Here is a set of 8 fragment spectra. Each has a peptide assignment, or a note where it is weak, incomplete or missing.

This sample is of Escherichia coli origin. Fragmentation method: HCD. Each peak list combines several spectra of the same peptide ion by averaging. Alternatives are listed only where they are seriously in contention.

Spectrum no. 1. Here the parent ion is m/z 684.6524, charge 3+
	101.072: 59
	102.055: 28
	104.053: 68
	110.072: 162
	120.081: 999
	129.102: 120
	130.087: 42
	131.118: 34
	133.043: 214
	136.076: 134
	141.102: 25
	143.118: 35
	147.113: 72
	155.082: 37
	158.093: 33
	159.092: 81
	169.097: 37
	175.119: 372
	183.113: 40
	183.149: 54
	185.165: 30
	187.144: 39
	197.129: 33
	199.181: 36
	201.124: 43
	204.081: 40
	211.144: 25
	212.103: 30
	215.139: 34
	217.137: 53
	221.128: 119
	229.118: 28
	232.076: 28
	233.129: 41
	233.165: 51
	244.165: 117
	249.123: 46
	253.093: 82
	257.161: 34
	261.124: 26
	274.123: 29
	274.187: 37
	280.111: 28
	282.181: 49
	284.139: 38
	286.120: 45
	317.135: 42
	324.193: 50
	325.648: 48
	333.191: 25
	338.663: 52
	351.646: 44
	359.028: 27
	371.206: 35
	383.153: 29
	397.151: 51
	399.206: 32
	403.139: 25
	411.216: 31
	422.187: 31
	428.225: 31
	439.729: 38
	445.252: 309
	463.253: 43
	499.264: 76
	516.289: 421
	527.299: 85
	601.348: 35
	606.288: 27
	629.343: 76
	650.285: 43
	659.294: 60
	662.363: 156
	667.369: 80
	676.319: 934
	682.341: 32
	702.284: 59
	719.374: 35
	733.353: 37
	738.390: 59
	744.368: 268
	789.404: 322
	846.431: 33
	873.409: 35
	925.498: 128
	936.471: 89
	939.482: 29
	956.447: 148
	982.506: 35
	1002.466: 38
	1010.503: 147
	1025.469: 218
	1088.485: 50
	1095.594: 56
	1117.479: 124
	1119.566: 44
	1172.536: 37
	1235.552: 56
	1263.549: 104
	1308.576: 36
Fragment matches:
H immonium 110.07
F immonium 120.08
C(cam) immonium 133.04
internal-PA-CO 141.10
y1-NH3 158.09
internal-PA 169.10
y1 175.12
a2 183.11
internal-LP-CO 183.15
internal-C(cam)A-CO 204.08
internal-LP 211.14
internal-C(cam)A 232.08
internal-HD 253.09
y2-NH3 257.16
internal-LC(cam) 274.12
y2 274.19
internal-LPA 282.18
b3 324.19
y6++ 338.66
y3-NH3 371.21
internal-C(cam)AGN 403.14
y4-NH3 428.23
y4 445.25
y5-NH3 499.26
y5 516.29
a6 601.35
b6 629.34
y6-NH3 659.29
y6 676.32
b7 744.37
y7 789.40
y8 936.47
b9 956.45
a11 1235.55
b11 1263.55
y11 1308.58
Ranked matches:
1. Q(pyro)VLPAHDPDC(cam)FLC(cam)AGNVR (0.99)
Mods: cyclisation to pyroglutamate on Q1, carbamidomethylation on C10 and carbamidomethylation on C13

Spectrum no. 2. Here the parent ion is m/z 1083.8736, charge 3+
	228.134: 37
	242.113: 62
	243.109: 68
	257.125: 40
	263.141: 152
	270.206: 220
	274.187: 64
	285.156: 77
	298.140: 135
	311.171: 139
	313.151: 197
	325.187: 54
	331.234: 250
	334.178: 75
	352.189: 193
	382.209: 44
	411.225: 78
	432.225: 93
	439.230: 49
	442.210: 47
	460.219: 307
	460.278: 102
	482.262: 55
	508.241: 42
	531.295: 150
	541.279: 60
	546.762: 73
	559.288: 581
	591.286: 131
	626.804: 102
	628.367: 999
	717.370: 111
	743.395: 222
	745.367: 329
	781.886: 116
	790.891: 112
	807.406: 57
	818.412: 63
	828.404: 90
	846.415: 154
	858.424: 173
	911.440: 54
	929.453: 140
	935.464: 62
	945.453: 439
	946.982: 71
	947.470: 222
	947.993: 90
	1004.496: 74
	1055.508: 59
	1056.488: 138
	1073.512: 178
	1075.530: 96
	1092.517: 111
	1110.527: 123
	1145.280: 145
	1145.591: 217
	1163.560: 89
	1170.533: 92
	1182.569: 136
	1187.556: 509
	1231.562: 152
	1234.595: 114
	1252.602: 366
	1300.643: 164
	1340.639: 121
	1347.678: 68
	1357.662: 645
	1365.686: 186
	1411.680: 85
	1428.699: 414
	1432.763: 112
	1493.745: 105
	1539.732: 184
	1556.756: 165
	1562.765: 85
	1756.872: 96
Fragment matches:
internal-LN 228.13
b3 242.11
internal-NQ 243.11
internal-QAG 257.13
a4 285.16
internal-PAE 298.14
b4 313.15
y3 331.23
internal-PAEI 411.23
a5 432.23
b5-H2O 442.21
b5 460.22
y4 460.28
internal-PAEIA 482.26
a6 531.30
b6-H2O 541.28
b6 559.29
y6 628.37
a7 717.37
y7 743.40
b7 745.37
a8 818.41
b8-H2O 828.40
b8 846.42
y8 858.42
b9-H2O 929.45
y9 945.45
b9 947.47
y10-H2O 1055.51
y10-NH3 1056.49
y10 1073.51
b10-H2O 1092.52
b10 1110.53
b11-H2O 1163.56
y11-NH3 1170.53
y11 1187.56
b12-H2O 1234.60
b12 1252.60
y12 1300.64
y13-NH3 1340.64
b13-H2O 1347.68
y13 1357.66
b13 1365.69
y14-NH3 1411.68
y14 1428.70
b14 1493.75
y15-NH3 1539.73
y15 1556.76
b15-H2O 1562.77
y17 1756.87
Ranked matches:
1. PSGAFVWTTYAALQSLQAGLNQSDDPAEIAK (0.99)
Mods: none

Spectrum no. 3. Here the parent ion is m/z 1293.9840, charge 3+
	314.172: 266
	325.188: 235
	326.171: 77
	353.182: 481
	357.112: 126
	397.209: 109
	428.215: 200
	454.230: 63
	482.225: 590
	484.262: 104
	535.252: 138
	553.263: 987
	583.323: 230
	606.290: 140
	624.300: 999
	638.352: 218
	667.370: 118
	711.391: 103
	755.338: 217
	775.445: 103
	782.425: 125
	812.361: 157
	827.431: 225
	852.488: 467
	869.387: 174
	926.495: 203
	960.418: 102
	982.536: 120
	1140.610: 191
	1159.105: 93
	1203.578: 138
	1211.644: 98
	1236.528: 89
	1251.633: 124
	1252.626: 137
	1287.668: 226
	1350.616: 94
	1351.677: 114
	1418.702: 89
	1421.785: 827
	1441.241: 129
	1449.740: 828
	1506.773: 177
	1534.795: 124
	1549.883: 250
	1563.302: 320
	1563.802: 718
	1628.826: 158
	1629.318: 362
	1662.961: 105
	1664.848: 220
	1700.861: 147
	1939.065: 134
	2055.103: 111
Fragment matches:
internal-IEA 314.17
a3 325.19
internal-PVE 326.17
b3 353.18
internal-PVEA 397.21
a4 454.23
b4 482.23
y4 484.26
b5-H2O 535.25
b5 553.26
y5 583.32
b6-H2O 606.29
b6 624.30
y6 711.39
b7 755.34
y15++ 775.45
y7 782.43
b8 812.36
b9 869.39
y9 982.54
y11 1140.61
y12 1211.64
y22++ 1251.63
y24++ 1351.68
y14 1421.79
y28++ 1534.80
y15 1549.88
y29++ 1563.30
y29++ 13C 1563.80
y30++ 1628.83
y30++ 13C 1629.32
y16 1662.96
y18 1939.07
Ranked matches:
1. Q(pyro)QIEAAMGGLPVEAWFDDFEIKPLASASIAQVHTAR (0.99)
Mods: cyclisation to pyroglutamate on Q1

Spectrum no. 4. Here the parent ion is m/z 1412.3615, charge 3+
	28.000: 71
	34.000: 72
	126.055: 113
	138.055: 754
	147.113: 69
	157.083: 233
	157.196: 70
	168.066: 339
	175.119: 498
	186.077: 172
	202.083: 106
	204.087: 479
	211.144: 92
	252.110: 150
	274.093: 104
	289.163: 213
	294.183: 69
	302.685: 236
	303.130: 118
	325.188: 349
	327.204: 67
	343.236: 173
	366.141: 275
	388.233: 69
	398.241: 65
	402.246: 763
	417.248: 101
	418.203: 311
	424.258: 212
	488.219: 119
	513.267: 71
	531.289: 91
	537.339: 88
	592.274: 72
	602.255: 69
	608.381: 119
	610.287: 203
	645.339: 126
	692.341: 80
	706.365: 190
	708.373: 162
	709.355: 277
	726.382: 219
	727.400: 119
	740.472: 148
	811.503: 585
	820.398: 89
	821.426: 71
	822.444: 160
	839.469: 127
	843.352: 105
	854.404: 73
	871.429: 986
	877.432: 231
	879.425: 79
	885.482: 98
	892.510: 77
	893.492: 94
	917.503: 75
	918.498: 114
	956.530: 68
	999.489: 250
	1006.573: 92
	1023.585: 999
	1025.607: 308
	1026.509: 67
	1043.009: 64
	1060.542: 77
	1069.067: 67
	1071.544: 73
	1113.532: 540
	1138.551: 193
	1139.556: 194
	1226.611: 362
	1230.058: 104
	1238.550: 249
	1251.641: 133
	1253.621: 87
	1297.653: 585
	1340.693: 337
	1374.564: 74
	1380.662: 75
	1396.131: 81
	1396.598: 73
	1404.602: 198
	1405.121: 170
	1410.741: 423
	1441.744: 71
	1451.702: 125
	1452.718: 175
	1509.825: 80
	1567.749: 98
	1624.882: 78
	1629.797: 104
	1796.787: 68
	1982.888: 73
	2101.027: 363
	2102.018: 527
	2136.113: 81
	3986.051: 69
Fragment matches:
y1 147.11
y3 343.24
y8 727.40
y10 885.48
b19++ 917.50
y11 956.53
y23-NH3++ 999.49
y12 1071.54
y14-NH3 1226.61
y15 1340.69
y16 1441.74
y18 1629.80
Ranked matches:
1. Q(pyro)ILLQIDSLSSGGAAAHSTSGDQSGVAASTTPTADAGTANAGAPVK (0.60)

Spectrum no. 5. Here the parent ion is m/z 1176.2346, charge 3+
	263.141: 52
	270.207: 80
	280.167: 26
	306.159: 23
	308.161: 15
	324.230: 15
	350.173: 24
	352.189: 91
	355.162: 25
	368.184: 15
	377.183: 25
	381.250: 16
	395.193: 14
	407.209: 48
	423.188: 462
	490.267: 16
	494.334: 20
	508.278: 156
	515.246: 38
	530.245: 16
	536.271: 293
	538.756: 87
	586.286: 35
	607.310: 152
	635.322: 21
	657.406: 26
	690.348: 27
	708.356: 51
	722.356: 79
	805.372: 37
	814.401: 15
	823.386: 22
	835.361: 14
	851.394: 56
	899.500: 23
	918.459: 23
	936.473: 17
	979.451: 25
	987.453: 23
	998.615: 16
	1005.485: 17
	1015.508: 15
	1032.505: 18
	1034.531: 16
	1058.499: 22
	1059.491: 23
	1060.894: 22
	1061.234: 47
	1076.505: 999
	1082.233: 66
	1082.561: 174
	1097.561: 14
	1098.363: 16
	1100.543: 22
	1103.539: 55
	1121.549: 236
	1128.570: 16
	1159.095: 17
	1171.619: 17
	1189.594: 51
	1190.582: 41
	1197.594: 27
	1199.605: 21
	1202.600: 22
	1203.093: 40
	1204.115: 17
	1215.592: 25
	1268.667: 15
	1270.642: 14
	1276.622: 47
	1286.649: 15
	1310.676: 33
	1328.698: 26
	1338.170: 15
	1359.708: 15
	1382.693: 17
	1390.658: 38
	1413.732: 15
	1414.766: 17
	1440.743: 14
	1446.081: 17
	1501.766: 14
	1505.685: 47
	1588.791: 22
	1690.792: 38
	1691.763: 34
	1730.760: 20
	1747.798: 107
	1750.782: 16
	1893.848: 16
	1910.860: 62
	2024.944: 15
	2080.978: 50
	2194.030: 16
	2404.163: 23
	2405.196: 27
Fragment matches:
a3 280.17
y2 306.16
b3 308.16
internal-PIL 324.23
internal-PQE 355.16
internal-PILG 381.25
a4 395.19
y3 407.21
b4 423.19
internal-PILGL 494.33
a5 508.28
y9-NH3++ 530.25
b5 536.27
y9++ 538.76
y10-H2O++ 586.29
b6 607.31
y5 635.32
internal-PILGLY 657.41
b7-H2O 690.35
b7 708.36
y6 722.36
b8-H2O 805.37
b8 823.39
y7 851.39
b9-H2O 918.46
b9 936.47
y8 979.45
y9-H2O 1058.50
y9-NH3 1059.49
y9 1076.51
y10 1189.59
y10 13C 1190.58
y22++ 1203.09
y11 1276.62
y15 1691.76
y16-H2O 1730.76
y17-H2O 1893.85
y18 2024.94
y22 2405.20
Ranked matches:
1. Q(pyro)PVDIATDLN(deam)APILGLYGGQDN(deam)SIPQESVETMR (0.95)
Mods: cyclisation to pyroglutamate on Q1, deamidation on N10 and deamidation on N22

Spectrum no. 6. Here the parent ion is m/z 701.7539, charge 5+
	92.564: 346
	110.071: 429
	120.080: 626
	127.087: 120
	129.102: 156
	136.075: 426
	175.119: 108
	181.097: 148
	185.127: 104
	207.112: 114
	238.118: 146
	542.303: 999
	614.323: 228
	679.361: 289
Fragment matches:
H immonium 110.07
F immonium 120.08
Y immonium 136.08
y1 175.12
internal-IA 185.13
y6 542.30
b6 614.32
y7 679.36
Ranked matches:
1. RAVEGTPFECLKDAFVGPTLIAYSMEHPGAAAR (0.60)

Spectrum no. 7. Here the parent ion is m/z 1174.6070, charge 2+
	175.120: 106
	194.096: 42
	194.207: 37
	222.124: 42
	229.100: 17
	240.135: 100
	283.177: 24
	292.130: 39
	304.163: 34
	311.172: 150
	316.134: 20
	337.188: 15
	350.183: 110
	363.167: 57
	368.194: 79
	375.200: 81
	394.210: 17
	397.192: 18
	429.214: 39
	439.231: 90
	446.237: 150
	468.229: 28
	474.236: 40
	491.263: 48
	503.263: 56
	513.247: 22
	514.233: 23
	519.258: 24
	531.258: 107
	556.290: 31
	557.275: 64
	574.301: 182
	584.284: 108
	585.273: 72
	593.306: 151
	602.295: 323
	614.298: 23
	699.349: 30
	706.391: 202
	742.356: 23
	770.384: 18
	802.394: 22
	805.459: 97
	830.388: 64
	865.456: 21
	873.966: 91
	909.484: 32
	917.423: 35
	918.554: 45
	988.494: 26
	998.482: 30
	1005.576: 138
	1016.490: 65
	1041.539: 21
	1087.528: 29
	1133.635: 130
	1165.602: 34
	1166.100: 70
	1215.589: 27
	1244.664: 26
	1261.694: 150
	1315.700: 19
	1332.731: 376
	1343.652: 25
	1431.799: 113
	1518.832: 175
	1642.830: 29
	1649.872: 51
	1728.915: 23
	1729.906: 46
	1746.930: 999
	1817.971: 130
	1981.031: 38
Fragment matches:
y1 175.12
b2-H2O 222.12
internal-PM 229.10
b2 240.14
internal-QY 292.13
y2 304.16
internal-PMS 316.13
b3-H2O 350.18
internal-QYA 363.17
b3 368.19
y3 375.20
y4-NH3 429.21
y4 446.24
internal-KQYA 491.26
a4 503.26
b4-H2O 513.25
b4-NH3 514.23
b4 531.26
a5 574.30
b5-H2O 584.28
b5-NH3 585.27
y5 593.31
b5 602.30
internal-PMSVAQ 614.30
b6 699.35
y6 706.39
a7 802.39
y7 805.46
b7 830.39
y16-NH3++ 865.46
y16++ 873.97
y17++ 909.48
b8 917.42
a9 988.49
b9-H2O 998.48
y9 1005.58
b9 1016.49
b10 1087.53
y10 1133.64
p-H2O++ 1165.60
p-NH3++ 1166.10
b11 1215.59
y11-NH3 1244.66
y11 1261.69
y12-NH3 1315.70
y12 1332.73
b12 1343.65
y13 1431.80
y14 1518.83
b15 1642.83
y15 1649.87
y16-H2O 1728.92
y16-NH3 1729.91
y16 1746.93
y17 1817.97
y18 1981.03
Ranked matches:
1. Q(pyro)KQYAPMSVAQQSLVLFAAER (0.99)
Mods: cyclisation to pyroglutamate on Q1

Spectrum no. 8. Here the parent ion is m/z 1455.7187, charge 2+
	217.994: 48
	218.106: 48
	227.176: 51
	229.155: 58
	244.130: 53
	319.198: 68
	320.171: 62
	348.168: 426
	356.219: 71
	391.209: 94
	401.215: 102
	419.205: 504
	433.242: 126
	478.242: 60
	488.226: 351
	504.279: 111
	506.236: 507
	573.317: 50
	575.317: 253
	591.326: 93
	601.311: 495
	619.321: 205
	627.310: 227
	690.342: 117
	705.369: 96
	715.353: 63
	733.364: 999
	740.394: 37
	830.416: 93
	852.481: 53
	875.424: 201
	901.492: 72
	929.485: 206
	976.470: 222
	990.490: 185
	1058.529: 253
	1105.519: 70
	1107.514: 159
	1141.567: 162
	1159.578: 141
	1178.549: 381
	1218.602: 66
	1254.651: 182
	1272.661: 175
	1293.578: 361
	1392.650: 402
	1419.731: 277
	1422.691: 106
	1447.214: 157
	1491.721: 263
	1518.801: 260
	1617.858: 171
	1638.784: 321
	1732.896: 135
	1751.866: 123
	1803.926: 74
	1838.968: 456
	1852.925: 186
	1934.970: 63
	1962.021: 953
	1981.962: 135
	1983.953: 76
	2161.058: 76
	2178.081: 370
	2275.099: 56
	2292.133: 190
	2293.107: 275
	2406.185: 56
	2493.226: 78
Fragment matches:
y3 319.20
a3 320.17
b3 348.17
a4 391.21
b4 419.21
y4 433.24
a5 478.24
b5-H2O 488.23
y5 504.28
b5 506.24
y6 575.32
a6 591.33
b6-H2O 601.31
b6 619.32
y7 690.34
a7 705.37
b7-H2O 715.35
b7 733.36
b8 830.42
y9 875.42
a9 901.49
b9 929.49
y10 976.47
b10 1058.53
y11 1107.51
b11-H2O 1141.57
b11 1159.58
y12 1178.55
b12-H2O 1254.65
b12 1272.66
y13 1293.58
y14 1392.65
b13 1419.73
p-NH3++ 1447.21
y15 1491.72
b14 1518.80
b15 1617.86
y16 1638.78
b16 1732.90
y17 1751.87
b17 1803.93
y18 1852.93
b18 1934.97
y19 1981.96
y21-NH3 2161.06
y21 2178.08
y22-NH3 2275.10
y22 2292.13
y22 13C 2293.11
Ranked matches:
1. Q(pyro)VHASINPVETLFVVDAMTGQDAANTAK (0.99)
Mods: cyclisation to pyroglutamate on Q1